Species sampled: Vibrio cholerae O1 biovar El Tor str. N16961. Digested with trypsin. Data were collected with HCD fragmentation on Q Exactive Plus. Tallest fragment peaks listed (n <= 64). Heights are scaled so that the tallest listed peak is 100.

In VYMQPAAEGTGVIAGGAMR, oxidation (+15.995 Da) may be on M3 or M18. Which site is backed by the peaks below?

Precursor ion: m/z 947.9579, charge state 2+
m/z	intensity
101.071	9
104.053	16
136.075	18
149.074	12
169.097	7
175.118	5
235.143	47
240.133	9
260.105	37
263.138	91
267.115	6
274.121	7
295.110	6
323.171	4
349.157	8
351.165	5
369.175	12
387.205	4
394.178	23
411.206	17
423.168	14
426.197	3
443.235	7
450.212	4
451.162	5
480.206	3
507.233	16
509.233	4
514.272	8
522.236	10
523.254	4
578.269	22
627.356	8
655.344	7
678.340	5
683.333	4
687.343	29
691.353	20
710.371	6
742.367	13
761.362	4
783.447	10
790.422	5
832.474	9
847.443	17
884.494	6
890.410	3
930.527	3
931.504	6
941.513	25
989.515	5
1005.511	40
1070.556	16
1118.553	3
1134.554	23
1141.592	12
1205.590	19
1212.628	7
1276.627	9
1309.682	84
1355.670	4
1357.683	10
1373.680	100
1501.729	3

The signal assigned to y15^2+ at 687.343, y11 at 1005.511 and y15 at 1373.680 is compatible with M18 and not with M3. M18 carries the modification: VYMQPAAEGTGVIAGGAM(+15.99)R.

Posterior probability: 99%
Peak assignments: 1373.680 = y15; 263.138 = b2; 1309.682 = y15-64; 235.143 = a2; 1005.511 = y11; 260.105 = MQ internal; 687.343 = y15^2+; 941.513 = y11-64; 394.178 = b3; 1134.554 = y12; 578.269 = y6; 691.353 = y7; 1205.590 = y13; 136.075 = imm. Y; 847.443 = y9; 1070.556 = y12-64; 104.053 = imm. M; 507.233 = y5; 423.168 = YMQ internal; 742.367 = y16-18^2+; 369.175 = PAAE internal; 1141.592 = y13-64; 522.236 = b4; 783.447 = y9-64; 1276.627 = y14; 240.133 = PAA internal; 101.071 = imm. Q; 627.356 = y7-64; 514.272 = y6-64; 655.344 = y15-64^2+; 169.097 = PA internal; 1212.628 = y14-64; 443.235 = y5-64; 295.110 = YM internal; 267.115 = YM-28 internal; 884.494 = y10-64; 678.340 = y15-18^2+; 175.118 = y1; 790.422 = y8; 1355.670 = y15-18; 450.212 = y4; 761.362 = b7; 890.410 = b8; 426.197 = PAAEG internal; 1501.729 = y16